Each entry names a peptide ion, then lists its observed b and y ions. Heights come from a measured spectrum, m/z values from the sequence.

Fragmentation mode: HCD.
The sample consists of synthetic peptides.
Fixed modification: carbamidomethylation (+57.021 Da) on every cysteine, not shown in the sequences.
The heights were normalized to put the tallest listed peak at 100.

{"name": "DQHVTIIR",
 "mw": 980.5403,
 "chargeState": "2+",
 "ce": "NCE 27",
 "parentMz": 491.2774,
 "mz": [175.119,244.093,288.203,369.735,381.152,401.287,433.764,480.220,502.335,581.268,601.403,694.352,738.462,807.436],
 "rel_int": [10,11,5,100,34,6,14,14,56,3,51,2,34,2],
 "ann": ["y1","b2","y2","y6²⁺","b3","y3","y7²⁺","b4","y4","b5","y5","b6","y6","b7"]}

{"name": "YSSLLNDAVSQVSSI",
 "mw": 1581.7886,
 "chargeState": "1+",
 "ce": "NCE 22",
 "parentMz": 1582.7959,
 "mz": [790.430,963.478,1019.500,1050.510,1178.569,1277.637,1364.669,1451.701],
 "rel_int": [12,65,12,14,36,100,17,12],
 "ann": ["y8","b9","y10","b10","b11","b12","b13","b14"]}

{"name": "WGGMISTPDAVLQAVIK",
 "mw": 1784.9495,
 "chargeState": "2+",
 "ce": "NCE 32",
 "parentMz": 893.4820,
 "mz": [147.113,244.108,260.197,301.130,359.265,430.302,432.170,545.254,558.361,577.843,632.286,671.445,770.513,800.442,841.551,956.578,1053.630,1154.678,1228.603,1241.710,1354.794,1356.662,1542.856],
 "rel_int": [11,7,14,61,5,14,32,18,16,3,3,20,5,18,12,3,100,28,3,61,22,3,3],
 "ann": ["y1","b2","y2","b3","y3","y4","b4","b5","y5","y11²⁺","b6","y6","y7","y16²⁺","y8","y9","y10","y11","b12","y12","y13","b13","y15"]}

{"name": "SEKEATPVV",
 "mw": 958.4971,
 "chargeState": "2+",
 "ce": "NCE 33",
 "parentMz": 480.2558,
 "mz": [118.086,217.082,217.155,314.207,323.656,345.177,372.182,415.255,421.716,474.219,545.257,646.304,743.357,743.430,842.425],
 "rel_int": [49,16,9,23,8,7,36,3,1,12,14,100,3,4,11],
 "ann": ["y1","b2","y2","y3","b6²⁺","b3","b7²⁺","y4","b8²⁺","b4","b5","b6","b7","y7","b8"]}

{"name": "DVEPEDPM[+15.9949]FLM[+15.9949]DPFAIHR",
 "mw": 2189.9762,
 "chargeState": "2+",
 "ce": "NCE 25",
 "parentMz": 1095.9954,
 "mz": [175.119,215.103,312.178,344.145,425.262,441.198,496.299,570.241,643.367,685.268,740.420,753.865,811.379,855.447,924.426,929.356,988.948,1002.483,1038.482,1076.424,1115.567,1189.508,1262.635,1336.544,1451.571,1506.723,1621.750,1750.793,1847.845,1879.813],
 "rel_int": [13,10,22,7,8,1,6,1,1,14,61,77,10,8,100,3,10,10,3,3,8,4,5,2,9,23,3,1,2,2],
 "ann": ["y1","b2","y2","b3","y3","b4","y4","b5","y5","b6","y6","y12²⁺","y13²⁺","y7","y15²⁺","b8","y16²⁺","y8","y17²⁺","b9","y9","b10","y10","b11","b12","y12","y13","y14","y15","b16"]}

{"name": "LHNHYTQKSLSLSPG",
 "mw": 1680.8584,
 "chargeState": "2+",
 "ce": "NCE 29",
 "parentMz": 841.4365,
 "mz": [173.092,251.150,260.124,365.193,502.252,655.336,665.315,711.878,755.394,894.422,1422.749],
 "rel_int": [100,51,33,18,20,27,24,23,62,21,14],
 "ann": ["y2","b2","y3","b3","b4","b11²⁺","b5","b12²⁺","b13²⁺","b7","b12"]}

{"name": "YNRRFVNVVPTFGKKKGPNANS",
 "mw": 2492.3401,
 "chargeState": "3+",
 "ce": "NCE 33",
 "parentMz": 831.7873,
 "mz": [220.093,295.662,369.196,475.751,502.226,525.286,559.247,574.820,623.346,624.838,673.365,673.870,687.342,747.404,775.915,815.437,839.962,904.010,968.057,996.568,1000.553,1030.574,1049.564,1147.622,1148.632,1248.670,1345.722,1346.733],
 "rel_int": [3,4,5,19,14,54,16,100,9,4,16,27,33,12,7,14,44,49,76,15,13,5,6,8,15,5,39,15],
 "ann": ["y2","b4²⁺","b5²⁺","b7²⁺","y5","b8²⁺","y6","b9²⁺","b10²⁺","y12²⁺","y13²⁺","b11²⁺","y7","b12²⁺","b13²⁺","y8","b14²⁺","b15²⁺","b16²⁺","b17²⁺","y10","y19²⁺","b8","y11","b9","y12","y13","b11"]}

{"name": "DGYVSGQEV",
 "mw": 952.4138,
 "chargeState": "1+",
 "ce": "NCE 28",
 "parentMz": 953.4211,
 "mz": [118.086,247.129,336.119,375.187,435.187,519.241,522.219,579.241,618.309,707.299,836.342],
 "rel_int": [4,12,100,8,32,27,16,9,14,16,18],
 "ann": ["y1","y2","b3","y3","b4","y5","b5","b6","y6","b7","b8"]}

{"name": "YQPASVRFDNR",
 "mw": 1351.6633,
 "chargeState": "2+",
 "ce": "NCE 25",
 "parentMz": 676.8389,
 "mz": [175.119,289.162,292.129,404.189,531.278,551.257,595.307,802.421,1061.549,1064.516,1178.559],
 "rel_int": [4,100,9,1,14,1,1,1,7,76,2],
 "ann": ["y1","y2","b2","y3","y9²⁺","y4","y10²⁺","b7","y9","b9","b10"]}

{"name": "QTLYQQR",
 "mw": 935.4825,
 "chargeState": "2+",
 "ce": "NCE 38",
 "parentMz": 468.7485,
 "mz": [175.119,303.178,431.236,594.299,707.383,808.431],
 "rel_int": [58,31,64,100,77,20],
 "ann": ["y1","y2","y3","y4","y5","y6"]}